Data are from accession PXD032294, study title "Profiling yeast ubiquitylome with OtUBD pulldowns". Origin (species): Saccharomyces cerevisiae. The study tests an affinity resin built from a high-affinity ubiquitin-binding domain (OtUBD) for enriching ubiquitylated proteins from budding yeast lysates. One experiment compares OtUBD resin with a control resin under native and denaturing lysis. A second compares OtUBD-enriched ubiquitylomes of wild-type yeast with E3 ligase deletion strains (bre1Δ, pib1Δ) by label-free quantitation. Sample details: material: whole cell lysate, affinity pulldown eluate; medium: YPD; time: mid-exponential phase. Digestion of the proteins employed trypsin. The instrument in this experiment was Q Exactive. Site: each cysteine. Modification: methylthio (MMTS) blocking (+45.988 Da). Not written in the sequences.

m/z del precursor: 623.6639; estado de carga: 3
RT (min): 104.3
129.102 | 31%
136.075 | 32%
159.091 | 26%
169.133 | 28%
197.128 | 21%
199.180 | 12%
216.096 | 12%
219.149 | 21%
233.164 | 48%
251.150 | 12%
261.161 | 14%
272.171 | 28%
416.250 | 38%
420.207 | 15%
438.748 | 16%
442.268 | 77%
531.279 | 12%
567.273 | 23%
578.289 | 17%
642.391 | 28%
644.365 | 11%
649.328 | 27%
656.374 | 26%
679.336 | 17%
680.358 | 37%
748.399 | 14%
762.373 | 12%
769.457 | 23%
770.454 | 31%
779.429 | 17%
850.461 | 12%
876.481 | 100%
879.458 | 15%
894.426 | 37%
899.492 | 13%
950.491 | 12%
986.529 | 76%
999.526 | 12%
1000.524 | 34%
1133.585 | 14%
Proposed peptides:
- KQSTAYTNVPVIFSGEK	probable
PTMs: none; Molecular formula: C84H133N21O27; Calculated mass: 1867.9680 Da; Error: +1.0 ppm; Bond coverage: 7 of 16; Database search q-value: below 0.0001; From protein: Altered inheritance of mitochondria protein 20 (AIM20, P40451); Order taken from the database: K1-Y6, T7-N8, S14-K17
Assigned peaks: y4 at 420.207 | y5 at 567.273 | y6 at 680.358 | y7 at 779.429 | y8 at 876.481 | y8^2 at 438.748 | b6 at 679.336 | b8 at 894.426 | y1-H2O at 129.102 | b7-H2O at 762.373 | immonium Y at 136.075